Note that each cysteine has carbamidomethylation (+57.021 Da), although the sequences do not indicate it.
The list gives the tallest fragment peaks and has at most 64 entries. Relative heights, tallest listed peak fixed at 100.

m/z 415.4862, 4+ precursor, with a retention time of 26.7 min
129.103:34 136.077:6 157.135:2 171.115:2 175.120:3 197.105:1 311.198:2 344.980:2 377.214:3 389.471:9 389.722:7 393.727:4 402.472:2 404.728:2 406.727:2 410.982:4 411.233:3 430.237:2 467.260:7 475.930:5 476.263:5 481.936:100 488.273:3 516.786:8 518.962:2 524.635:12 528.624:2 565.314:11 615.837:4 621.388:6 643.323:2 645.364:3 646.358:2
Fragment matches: 175.120: y1 +R, 488.273: y8++, 516.786: y9++ +G, 565.314: y10++ +P, 377.214: y10+++, 615.837: y11++ +T, 481.936: y13+++ +GR, 524.635: y14+++ +K, 393.727: y14++++, 621.388: y5-NH3, 311.198: y5-NH3++, 410.982: precursor-H2O++++, 411.233: precursor-NH3++++, 136.077: immonium Y
Rank 1: SKGRTPGSSYPRLPR (very strong)
Mods: none; Mass error: +8.7 ppm; Backbone bonds with an ion: 7 of 14; From protein: E3 ubiquitin-protein ligase RNF25 (RNF25, Q96BH1); Protein positions: 423-437; Taxon: Homo sapiens; Precursor neutral mass: 1657.916 Da; Residues whose order the peaks leave open: G3-R4, S8-P14

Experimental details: The origin of the sample is Homo sapiens. Cleavage enzyme: trypsin. How were the ions fragmented? By HCD.